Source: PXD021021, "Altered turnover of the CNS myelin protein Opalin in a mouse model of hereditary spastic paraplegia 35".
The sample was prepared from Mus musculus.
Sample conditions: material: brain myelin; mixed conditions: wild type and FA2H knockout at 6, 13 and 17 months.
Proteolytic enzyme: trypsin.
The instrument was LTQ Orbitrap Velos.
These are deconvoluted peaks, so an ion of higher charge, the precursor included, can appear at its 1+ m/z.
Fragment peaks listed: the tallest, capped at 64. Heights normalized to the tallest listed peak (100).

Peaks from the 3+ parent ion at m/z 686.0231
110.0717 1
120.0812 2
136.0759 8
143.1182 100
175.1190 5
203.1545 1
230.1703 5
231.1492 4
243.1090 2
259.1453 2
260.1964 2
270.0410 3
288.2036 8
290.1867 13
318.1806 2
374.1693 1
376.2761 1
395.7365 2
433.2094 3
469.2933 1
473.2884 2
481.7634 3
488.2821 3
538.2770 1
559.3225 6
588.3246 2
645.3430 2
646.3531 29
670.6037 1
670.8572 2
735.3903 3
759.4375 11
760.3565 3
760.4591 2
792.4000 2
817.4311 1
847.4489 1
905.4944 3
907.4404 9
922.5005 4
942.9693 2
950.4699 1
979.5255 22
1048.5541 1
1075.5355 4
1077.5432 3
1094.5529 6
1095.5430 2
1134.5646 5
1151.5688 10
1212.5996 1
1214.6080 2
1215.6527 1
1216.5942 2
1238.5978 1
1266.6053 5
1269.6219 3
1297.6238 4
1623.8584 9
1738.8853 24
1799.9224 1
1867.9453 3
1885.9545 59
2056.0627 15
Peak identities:
y1: 175.1190
y2: 288.2036
y4: 488.2821
y5: 559.3225
y6: 646.3531
y7: 759.4375
y8: 922.5005
y9: 979.5255
b7: 1077.5432
b8: 1134.5646
b9: 1297.6238
y10-H2O(2+): 538.2770
precursor: 2056.0627
immonium F: 120.0812
immonium Y: 136.0759
whole tag: 230.1703
Match: [+229.1629]-VFDK[+72.0211]DGNGYISAAELR
Probability: 0.70
Precursor neutral mass: 2055.047 Da